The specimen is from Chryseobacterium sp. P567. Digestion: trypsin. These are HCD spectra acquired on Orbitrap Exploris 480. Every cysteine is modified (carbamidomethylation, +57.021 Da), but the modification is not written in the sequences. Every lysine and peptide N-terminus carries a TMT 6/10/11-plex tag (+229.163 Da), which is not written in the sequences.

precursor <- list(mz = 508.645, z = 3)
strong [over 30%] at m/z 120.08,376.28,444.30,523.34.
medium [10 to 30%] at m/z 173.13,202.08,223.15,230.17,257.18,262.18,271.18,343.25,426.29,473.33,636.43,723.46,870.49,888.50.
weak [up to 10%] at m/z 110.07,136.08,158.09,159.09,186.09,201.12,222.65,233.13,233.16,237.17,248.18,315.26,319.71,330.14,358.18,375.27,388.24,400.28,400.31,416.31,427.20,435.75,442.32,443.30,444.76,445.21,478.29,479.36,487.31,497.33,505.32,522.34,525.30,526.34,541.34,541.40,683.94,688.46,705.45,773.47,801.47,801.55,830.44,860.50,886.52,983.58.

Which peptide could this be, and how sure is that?
1) LTPPYSLFK (99%)

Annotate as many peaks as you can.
{"120.08": "F immonium", "136.08": "Y immonium", "173.13": "int SL-CO", "201.12": "int SL", "230.17": "cleaved tag", "262.18": "y2²⁺", "315.26": "a1", "343.25": "b1", "358.18": "int PPY", "376.28": "y1", "416.31": "a2", "426.29": "b2-H2O", "444.30": "b2", "445.21": "int PPYS", "523.34": "y2", "636.43": "y3", "705.45": "y4-H2O", "723.46": "y4", "773.47": "a5", "801.47": "b5", "860.50": "a6", "870.49": "b6-H2O", "886.52": "y5", "888.50": "b6", "983.58": "y6"}

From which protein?
Outer membrane protein assembly factor BamA (bamA, A0A411DNP8, Chryseobacterium indologenes), residues 641 to 649.

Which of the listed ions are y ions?
y1, y2, y3, y4, y5 and y6.

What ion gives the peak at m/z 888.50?
That's b6 at m/z 888.50, in other words the first 6 residues (LTPPYS), charge 1+.

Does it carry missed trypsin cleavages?
It has none.